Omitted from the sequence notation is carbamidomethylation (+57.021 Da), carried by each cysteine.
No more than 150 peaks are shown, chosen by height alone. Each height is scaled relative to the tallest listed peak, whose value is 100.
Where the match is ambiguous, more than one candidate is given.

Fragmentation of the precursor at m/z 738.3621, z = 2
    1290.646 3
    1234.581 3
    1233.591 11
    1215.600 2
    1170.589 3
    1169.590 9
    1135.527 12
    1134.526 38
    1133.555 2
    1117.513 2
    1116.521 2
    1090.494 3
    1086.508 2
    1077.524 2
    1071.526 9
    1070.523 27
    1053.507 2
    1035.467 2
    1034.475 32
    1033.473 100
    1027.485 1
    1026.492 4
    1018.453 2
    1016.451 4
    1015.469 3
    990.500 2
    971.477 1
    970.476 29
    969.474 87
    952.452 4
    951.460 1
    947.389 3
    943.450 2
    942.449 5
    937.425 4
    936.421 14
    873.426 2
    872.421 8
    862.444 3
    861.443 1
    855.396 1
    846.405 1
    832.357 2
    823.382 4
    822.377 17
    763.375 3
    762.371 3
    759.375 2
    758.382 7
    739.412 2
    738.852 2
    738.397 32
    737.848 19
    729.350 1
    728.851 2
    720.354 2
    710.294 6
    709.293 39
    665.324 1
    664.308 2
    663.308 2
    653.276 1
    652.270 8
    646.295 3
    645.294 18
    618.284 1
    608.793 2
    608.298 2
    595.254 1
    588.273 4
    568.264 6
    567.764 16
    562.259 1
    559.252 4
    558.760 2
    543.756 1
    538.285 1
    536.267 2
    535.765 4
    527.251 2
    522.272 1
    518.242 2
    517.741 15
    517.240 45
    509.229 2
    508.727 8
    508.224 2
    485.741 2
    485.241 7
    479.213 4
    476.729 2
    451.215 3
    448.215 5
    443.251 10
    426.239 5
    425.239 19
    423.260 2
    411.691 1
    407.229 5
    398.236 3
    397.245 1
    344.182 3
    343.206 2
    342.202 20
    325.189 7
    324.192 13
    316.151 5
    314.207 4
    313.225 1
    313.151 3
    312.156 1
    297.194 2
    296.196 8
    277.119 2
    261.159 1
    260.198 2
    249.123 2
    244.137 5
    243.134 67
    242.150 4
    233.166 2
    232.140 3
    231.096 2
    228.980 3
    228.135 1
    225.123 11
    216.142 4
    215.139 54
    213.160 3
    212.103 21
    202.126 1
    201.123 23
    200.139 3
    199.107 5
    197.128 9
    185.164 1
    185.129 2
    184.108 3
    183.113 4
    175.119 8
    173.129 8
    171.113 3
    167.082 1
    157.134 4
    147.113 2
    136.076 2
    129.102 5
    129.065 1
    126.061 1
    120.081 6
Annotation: 175.119 y1, 448.215 y4, 595.254 y5, 652.270 y6, 709.293 y7, 822.377 y8, 411.691 y8^2, 936.421 y9, 1033.473 y10, 517.240 y10^2, 1134.526 y11, 567.764 y11^2, 1233.591 y12, 243.134 b2, 342.202 b3, 443.251 b4, 588.273 y6-CH4SO, 645.294 y7-CH4SO, 758.382 y8-CH4SO, 872.421 y9-CH4SO, 969.474 y10-CH4SO, 1015.469 y10-H2O, 1016.451 y10-NH3, 485.241 y10-CH4SO^2, 508.727 y10-NH3^2, 1070.523 y11-CH4SO, 1116.521 y11-H2O, 535.765 y11-CH4SO^2, 558.760 y11-H2O^2, 559.252 y11-NH3^2, 1169.590 y12-CH4SO, 608.298 y12-H2O^2, 665.324 y13-NH3^2, 225.123 b2-H2O, 324.192 b3-H2O, 425.239 b4-H2O, 215.139 a2, 314.207 a3, 171.113 int. LG, 173.129 int. VT-CO, 183.113 int. VT-H2O, 184.108 int. PN-CO, 185.164 int. LV-CO, 199.107 int. TP, 200.139 int. NL-CO, 201.123 int. VT, 212.103 int. PN, 213.160 int. LV, 228.135 int. NL, 313.151 int. TPN, 325.189 int. PNL, 202.126 int. VT 13C, 216.142 a2 13C, 244.137 b2 13C, 343.206 b3 13C, 426.239 b4-H2O 13C, 485.741 y10-CH4SO^2 13C, 509.229 y10-NH3^2 13C, 517.741 y10^2 13C, 518.242 y10^2 13C2, 536.267 y11-CH4SO^2 13C, 568.264 y11^2 13C, 646.295 y7-CH4SO 13C, 653.276 y6 13C, 710.294 y7 13C, 823.382 y8 13C, 873.426 y9-CH4SO 13C, 937.425 y9 13C, 970.476 y10-CH4SO 13C, 971.477 y10-CH4SO 13C2, 1034.475 y10 13C, 1071.526 y11-CH4SO 13C, 1135.527 y11 13C, 1170.589 y12-CH4SO 13C
Sequences that fit: {"ELVTPNLGGM(ox)GSER": "99%"}
PTMs: oxidation on M10
Molecular formula: C60H102N18O23S
Monoisotopic mass: 1474.7086 Da
Precursor error: +0.7 ppm
Probably co-isolated: AIGVGSQVVTSQDGR [z=2] - 185.129 b2, 232.140 y2, 242.150 b3, 562.259 y5, 663.308 y6, 762.371 y7, 861.443 y8, 1133.555 y11

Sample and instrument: Sample conditions: organism: Metallosphaera javensis; material: whole cells; treatment: none (host monoculture). Peptides were generated by digestion with trypsin. Instrument: Orbitrap Exploris 480; fragmentation: HCD.